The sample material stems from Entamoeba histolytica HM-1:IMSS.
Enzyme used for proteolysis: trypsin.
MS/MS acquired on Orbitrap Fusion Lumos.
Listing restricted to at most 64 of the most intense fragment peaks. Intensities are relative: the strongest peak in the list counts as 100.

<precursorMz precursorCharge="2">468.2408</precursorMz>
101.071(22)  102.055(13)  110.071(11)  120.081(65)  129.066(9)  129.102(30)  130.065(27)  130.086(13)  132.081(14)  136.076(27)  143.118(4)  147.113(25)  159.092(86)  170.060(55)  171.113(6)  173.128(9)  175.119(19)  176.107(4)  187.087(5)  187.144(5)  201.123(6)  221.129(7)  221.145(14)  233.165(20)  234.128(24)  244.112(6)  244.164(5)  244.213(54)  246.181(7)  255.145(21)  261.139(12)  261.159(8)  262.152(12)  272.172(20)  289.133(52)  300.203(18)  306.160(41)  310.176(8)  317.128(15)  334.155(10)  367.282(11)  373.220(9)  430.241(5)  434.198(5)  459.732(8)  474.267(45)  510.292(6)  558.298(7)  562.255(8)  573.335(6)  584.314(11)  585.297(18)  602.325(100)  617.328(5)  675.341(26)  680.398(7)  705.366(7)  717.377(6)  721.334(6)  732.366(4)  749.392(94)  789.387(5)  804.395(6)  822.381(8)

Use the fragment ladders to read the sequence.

In neutral form, the 2+ precursor at m/z 468.2408 has a mass of 934.467 Da.

Stepping through the y ions from the C-terminus, beginning from water plus a proton (19.018):
y1 175.119: +156.101 = R
y2 272.172: +97.053 = P
y3 373.220: +101.048 = T
y4 474.267: +101.047 = T
y5 602.325: +128.058 = Q
y6 749.392: +147.067 = F
Remaining mass between the last y ion and MH+: 186.08 = W

Matched to WFQTTPR, 934.466 Da calc.

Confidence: almost certain, 99%
Ion assignments:
m/z 175.119: y1+
m/z 272.172: y2+
m/z 373.220: y3+
m/z 474.267: y4+
m/z 602.325: y5+
m/z 749.392: y6+
m/z 334.155: b2+
m/z 255.145: y2-NH3+
m/z 584.314: y5-H2O+
m/z 585.297: y5-NH3+
m/z 732.366: y6-NH3+
m/z 306.160: a2+
m/z 459.732: prec-NH3++
m/z 101.071: imm. Q
m/z 120.081: imm. F
m/z 159.092: imm. W